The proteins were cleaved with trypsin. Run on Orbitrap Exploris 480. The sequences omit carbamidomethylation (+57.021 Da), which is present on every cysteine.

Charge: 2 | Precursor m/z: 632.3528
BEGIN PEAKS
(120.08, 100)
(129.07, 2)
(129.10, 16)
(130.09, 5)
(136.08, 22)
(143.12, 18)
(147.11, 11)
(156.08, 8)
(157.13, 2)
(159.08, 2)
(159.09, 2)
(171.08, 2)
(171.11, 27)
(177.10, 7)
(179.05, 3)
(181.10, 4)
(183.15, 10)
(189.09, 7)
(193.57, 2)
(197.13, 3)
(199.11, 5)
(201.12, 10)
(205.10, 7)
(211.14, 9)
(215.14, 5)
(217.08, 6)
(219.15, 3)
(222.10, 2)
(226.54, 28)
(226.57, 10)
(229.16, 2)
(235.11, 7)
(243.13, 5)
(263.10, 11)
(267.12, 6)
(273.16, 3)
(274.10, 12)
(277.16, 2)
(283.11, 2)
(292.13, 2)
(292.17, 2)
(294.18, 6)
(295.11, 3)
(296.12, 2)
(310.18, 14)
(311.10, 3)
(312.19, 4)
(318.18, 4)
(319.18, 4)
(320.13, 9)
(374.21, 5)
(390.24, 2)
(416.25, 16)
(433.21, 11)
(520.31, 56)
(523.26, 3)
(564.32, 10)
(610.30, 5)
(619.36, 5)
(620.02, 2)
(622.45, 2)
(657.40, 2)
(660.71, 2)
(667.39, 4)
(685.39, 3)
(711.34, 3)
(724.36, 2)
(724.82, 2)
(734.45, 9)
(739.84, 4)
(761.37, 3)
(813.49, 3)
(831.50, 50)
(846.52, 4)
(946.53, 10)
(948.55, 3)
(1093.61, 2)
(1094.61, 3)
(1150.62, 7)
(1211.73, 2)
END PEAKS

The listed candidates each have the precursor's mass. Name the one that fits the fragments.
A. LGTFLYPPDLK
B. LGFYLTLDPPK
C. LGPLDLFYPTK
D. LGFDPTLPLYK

LGFDPTLPLYK, choice D. Matching b and y ions: 4 for A, 6 for B, 4 for C and 12 for D.

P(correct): 99%
What each peak is: [(120.08, "imm F"), (129.10, "y(1)-H2O"), (130.09, "y(1)-NH3"), (136.08, "imm Y"), (143.12, "a(2)"), (147.11, "y(1)"), (171.11, "b(2)"), (177.10, "int. GF-CO"), (181.10, "int. PT-H2O"), (183.15, "int. LP-CO"), (197.13, "int. TL-H2O"), (199.11, "int. PT"), (205.10, "int. GF"), (211.14, "int. LP"), (215.14, "int. TL"), (235.11, "int. FD-CO"), (263.10, "int. FD"), (277.16, "int. LY"), (292.17, "y(2)-H2O"), (294.18, "int. PTL-H2O"), (310.18, "y(2)"), (312.19, "int. PTL"), (318.18, "b(3)"), (320.13, "int. GFD"), (374.21, "int. PLY"), (416.25, "y(7)++"), (433.21, "b(4)"), (520.31, "y(4)"), (734.45, "y(6)"), (813.49, "y(7)-H2O"), (831.50, "y(7)"), (946.53, "y(8)"), (1093.61, "y(9)"), (1094.61, "y(9) iso1"), (1150.62, "y(10)")]